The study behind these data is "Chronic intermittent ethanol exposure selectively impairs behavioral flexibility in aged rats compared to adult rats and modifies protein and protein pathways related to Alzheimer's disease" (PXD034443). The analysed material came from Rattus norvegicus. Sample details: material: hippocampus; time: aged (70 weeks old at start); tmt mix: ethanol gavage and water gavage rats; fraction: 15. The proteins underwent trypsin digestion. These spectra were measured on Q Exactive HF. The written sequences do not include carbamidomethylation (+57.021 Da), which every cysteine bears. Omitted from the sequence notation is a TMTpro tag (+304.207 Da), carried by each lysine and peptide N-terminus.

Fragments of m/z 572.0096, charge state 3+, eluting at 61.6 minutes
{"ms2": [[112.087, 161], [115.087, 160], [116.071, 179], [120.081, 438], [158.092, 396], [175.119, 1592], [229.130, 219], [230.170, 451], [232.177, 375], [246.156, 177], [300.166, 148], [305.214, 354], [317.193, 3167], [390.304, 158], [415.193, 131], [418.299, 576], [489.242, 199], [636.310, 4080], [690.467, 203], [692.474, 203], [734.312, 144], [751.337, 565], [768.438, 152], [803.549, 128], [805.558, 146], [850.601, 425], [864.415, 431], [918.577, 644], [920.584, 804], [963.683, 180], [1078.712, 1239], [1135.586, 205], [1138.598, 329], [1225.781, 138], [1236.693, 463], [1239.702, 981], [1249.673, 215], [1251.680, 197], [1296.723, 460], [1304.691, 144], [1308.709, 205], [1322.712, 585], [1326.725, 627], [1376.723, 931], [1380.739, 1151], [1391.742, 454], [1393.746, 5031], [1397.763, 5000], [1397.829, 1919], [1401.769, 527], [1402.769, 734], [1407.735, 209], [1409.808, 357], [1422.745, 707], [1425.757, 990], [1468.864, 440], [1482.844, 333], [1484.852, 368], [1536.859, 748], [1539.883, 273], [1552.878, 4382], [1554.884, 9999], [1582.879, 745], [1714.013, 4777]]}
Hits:
1) LKIDFGDAAR (confidence 0.99)
Modified residues: only the fixed ones
Elemental formula: C65[13C]14H130N16[15N]4O21
Calculated mass: 1713.0070 Da
Error: -0.0 ppm
Backbone bonds with an ion: 8 of 9
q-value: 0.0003
Precursor neutral mass: 1713.007 Da
Order not shown by the fragments: G6-D7
Ion assignments: 112.09 is imm R-17, 120.08 is imm F, 158.09 is y1-17, 175.12 is y1, 229.13 is y2-17, 246.16 is y2, 300.17 is y3-17, 305.21 is cleaved tag, 317.19 is y3, 390.30 is a1, 415.19 is y4-17, 418.30 is b1, 489.24 is y5, 636.31 is y6, 734.31 is y7-17, 751.34 is y7, 850.60 is b2, 864.42 is y8, 963.68 is b3, 1078.71 is b4, 1225.78 is b5, 1296.72 is y9, 1397.83 is b7, 1468.86 is b8, 1714.01 is p